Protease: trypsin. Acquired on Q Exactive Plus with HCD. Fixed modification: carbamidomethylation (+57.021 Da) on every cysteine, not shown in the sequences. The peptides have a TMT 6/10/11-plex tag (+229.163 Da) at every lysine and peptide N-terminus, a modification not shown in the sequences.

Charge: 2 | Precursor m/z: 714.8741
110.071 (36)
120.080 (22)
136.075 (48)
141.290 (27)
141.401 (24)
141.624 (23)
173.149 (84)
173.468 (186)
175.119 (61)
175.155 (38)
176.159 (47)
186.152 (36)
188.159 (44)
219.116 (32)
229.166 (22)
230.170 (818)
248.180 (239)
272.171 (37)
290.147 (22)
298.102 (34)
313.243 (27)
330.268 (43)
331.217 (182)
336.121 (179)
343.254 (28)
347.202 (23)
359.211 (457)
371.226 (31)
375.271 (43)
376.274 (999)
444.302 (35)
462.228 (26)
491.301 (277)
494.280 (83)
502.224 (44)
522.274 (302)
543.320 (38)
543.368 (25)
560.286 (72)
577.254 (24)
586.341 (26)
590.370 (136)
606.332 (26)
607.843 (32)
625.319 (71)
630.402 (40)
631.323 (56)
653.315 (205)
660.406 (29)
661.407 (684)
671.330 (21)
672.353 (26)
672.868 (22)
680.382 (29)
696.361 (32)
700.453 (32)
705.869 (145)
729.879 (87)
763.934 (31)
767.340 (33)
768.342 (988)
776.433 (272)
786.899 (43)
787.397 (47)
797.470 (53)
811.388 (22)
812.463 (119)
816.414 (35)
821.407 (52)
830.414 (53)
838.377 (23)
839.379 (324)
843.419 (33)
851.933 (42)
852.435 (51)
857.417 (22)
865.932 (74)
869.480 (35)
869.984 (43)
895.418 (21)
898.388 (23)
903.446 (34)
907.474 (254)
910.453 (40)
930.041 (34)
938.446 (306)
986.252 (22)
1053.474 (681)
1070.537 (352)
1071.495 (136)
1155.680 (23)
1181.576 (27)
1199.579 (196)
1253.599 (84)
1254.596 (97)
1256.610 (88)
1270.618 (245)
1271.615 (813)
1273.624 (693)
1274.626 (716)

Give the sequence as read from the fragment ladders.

The neutral mass calculated from the precursor m/z 714.8741 and charge 2+ is 1427.734 Da.

From a start of water plus a proton (19.018), the y ions read from the C-terminal end:
y1 376.274: +357.256 = K(+229.16)
y2 491.301: +115.027 = D
y3 590.370: +99.069 = V
y4 661.407: +71.037 = A
y5 776.433: +115.026 = D
y6 907.474: +131.041 = M
y7 1070.537: +163.063 = Y
Gap from the last y ion to MH+: 358.20 = E with the terminal +229.16

The b-ion series, read from the N-terminus, with a start of 1.007 (one proton):
b1 359.211: +358.204 = E with the terminal +229.16
b2 522.274: +163.063 = Y
b3 653.315: +131.041 = M
b4 768.342: +115.027 = D
b5 839.379: +71.037 = A
b6 938.446: +99.067 = V
b7 1053.474: +115.028 = D
(MH+ - H2O) less the final b ion: 357.26 = K(+229.16)

The matched sequence, EYMDAVDK, has a theoretical mass of 1427.737 Da.

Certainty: 0.99
Peaks accounted for: 136.075 [Y immonium]; 230.170 [cleaved tag]; 331.217 [a1]; 359.211 [b1]; 376.274 [y1]; 491.301 [y2]; 494.280 [a2]; 522.274 [b2]; 590.370 [y3]; 625.319 [a3]; 653.315 [b3]; 661.407 [y4]; 705.869 [parent-H2O++]; 768.342 [b4]; 776.433 [y5]; 811.388 [a5]; 839.379 [b5]; 907.474 [y6]; 910.453 [a6]; 938.446 [b6]; 1053.474 [b7]; 1070.537 [y7]